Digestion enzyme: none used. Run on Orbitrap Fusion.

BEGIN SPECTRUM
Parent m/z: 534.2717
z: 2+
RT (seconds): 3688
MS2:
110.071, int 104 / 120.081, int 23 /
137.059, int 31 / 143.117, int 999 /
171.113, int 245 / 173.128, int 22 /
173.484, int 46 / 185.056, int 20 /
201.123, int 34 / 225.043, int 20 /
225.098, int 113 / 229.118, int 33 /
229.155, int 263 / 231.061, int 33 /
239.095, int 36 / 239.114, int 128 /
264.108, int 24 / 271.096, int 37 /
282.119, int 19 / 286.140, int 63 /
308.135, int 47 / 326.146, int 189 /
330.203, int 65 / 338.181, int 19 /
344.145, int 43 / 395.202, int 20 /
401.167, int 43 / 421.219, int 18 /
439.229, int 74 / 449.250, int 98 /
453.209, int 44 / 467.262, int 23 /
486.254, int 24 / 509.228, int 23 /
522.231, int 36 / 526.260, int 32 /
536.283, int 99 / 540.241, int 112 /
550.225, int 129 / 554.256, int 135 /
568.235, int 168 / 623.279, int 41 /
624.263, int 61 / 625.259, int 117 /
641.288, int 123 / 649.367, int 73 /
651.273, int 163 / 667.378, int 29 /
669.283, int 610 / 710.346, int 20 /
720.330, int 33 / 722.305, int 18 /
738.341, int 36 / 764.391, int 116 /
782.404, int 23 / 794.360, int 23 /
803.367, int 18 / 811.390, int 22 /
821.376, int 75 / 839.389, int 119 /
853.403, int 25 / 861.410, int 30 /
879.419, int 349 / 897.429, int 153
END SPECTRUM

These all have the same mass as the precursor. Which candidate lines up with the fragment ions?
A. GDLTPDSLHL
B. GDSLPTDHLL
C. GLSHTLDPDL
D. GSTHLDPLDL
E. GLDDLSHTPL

Which one? E, GLDDLSHTPL. Number of matched b and y ions: 2 for A, 0 for B, 3 for C, 0 for D and 11 for E.

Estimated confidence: 99%
Explained peaks: 110.071 = imm. H, 143.117 = a2, 171.113 = b2, 173.128 = internal-LS-CO, 201.123 = internal-LS, 225.098 = internal-SH, 229.118 = internal-LD, 229.155 = y2, 231.061 = internal-DD, 239.114 = internal-HT, 286.140 = b3, 308.135 = internal-SHT-H2O, 326.146 = internal-SHT, 330.203 = y3, 338.181 = internal-LSH, 344.145 = internal-LDD, 401.167 = b4, 439.229 = internal-LSHT, 449.250 = y4-H2O, 453.209 = internal-DLSH, 467.262 = y4, 536.283 = y5-H2O, 649.367 = y6-H2O, 667.378 = y6, 710.346 = a7, 720.330 = b7-H2O, 738.341 = b7, 764.391 = y7-H2O, 782.404 = y7, 811.390 = a8, 821.376 = b8-H2O, 839.389 = b8, 879.419 = y8-H2O, 897.429 = y8